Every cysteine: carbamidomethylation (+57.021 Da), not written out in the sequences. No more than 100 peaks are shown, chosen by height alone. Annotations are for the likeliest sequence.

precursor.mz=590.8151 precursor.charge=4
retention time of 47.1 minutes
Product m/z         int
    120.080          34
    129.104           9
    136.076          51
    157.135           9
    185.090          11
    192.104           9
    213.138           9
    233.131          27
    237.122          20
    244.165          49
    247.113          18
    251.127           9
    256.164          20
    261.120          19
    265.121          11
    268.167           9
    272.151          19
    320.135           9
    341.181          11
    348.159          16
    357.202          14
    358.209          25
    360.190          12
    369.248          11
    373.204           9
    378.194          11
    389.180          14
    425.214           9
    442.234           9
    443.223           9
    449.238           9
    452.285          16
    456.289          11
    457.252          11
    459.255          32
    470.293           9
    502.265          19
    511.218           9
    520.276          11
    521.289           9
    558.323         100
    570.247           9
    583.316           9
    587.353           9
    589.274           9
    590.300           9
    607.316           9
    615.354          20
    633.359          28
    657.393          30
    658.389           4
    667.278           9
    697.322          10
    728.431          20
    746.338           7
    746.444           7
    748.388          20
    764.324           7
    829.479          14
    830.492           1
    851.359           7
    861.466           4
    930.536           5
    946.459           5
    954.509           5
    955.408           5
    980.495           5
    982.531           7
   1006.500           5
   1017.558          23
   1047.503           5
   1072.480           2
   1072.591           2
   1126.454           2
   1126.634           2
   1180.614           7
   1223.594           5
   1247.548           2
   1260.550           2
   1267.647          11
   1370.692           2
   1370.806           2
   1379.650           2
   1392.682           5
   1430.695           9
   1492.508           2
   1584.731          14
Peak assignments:
y2	244.17
y3	358.21
y4	459.26
y5	558.32
y6	657.39
y7	728.43
y8	829.48
y10	1017.56
y12	1267.65
b2	265.12
b4	449.24
b5	520.28
b6	633.36
b7	746.44
b9	930.54
b11	1180.61
y1-H2O	129.10
y3-NH3	341.18
y4-NH3	442.23
y9-NH3++	457.25
b3-H2O	360.19
b5-H2O	502.27
b6-H2O	615.35
a2	237.12
internal IAA	256.16
internal IAAL	369.25
internal PYSY	511.22
Y immonium	136.08
Best match: YTIAALLSPYSYSTTAVVTNPK, confident
Mods: none | Formula: C109H170N24O34 | Mass error: +0.1 ppm | Matched intensity: 53% | Bond coverage: 16 of 21 | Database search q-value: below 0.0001 | Protein: Transthyretin (TTR, P02766) | Protein positions: 125-146 | Species: Homo sapiens | Measured neutral mass: 2359.231 Da

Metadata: Species listed for the study: Homo sapiens and Trypanosoma cruzi cruzi. The study develops an affinity chromatography protocol to deplete glycoproteins, albumin and immunoglobulins from mucinous pseudomyxoma peritonei tumours so that their proteome can be measured. Soft and hard mucin samples from low- and high-grade tumours were compared with control appendix and normal colon tissue by SWATH label-free quantification. Protease used: trypsin. Tandem mass spectra were obtained on TripleTOF 6600.